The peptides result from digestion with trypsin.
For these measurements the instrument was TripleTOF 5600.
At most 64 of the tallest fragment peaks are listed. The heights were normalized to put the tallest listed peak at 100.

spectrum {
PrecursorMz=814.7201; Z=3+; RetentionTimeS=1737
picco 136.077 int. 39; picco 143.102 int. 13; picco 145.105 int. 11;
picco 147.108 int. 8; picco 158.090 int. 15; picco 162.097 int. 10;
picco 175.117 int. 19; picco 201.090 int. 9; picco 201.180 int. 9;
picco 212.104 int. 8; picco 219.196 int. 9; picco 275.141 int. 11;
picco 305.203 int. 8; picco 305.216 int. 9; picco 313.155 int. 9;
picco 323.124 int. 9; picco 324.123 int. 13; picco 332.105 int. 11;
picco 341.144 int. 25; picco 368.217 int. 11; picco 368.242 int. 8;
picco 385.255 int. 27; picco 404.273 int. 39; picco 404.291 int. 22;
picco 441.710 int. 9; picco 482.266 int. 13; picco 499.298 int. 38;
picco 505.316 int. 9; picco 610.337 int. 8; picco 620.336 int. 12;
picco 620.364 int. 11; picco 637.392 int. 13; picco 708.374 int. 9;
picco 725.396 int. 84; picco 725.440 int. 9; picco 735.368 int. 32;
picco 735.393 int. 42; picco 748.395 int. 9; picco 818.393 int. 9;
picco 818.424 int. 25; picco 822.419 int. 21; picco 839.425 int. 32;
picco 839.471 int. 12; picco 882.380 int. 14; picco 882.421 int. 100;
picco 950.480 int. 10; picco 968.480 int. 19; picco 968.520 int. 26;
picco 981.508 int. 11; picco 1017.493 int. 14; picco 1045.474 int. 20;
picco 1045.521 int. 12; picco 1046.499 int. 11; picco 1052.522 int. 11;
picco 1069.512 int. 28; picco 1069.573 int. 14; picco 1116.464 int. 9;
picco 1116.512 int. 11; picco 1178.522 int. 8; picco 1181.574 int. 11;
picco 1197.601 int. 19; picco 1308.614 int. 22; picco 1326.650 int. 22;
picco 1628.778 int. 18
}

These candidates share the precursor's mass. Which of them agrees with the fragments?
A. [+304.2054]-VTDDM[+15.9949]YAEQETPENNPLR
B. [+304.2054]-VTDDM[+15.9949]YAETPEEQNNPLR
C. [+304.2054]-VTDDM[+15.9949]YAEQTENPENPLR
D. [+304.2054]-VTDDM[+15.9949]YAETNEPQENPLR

C fits best. The number of matched b and y ions is 12 for A, 10 for B, 14 for C and 10 for D.

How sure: confident
Explained peaks: {"b5": 882.42, "y6": 725.40, "b4": 735.39, "immonium Y": 136.08, "y4": 499.30, "y7": 839.43, "y9": 1069.51, "y3": 385.26, "internal ENP": 341.14, "b5-64": 818.42, "y11-18": 1308.61, "y11": 1326.65, "y7-17": 822.42, "b6": 1045.47, "y1": 175.12, "y8": 968.48, "y10": 1197.60, "y1-17": 158.09, "a6": 1017.49, "y4-17": 482.27, "b3": 620.36, "b7-64": 1052.52, "b7": 1116.51, "y8-18": 950.48, "y6-17": 708.37, "internal NP": 212.10, "y5-18": 610.34}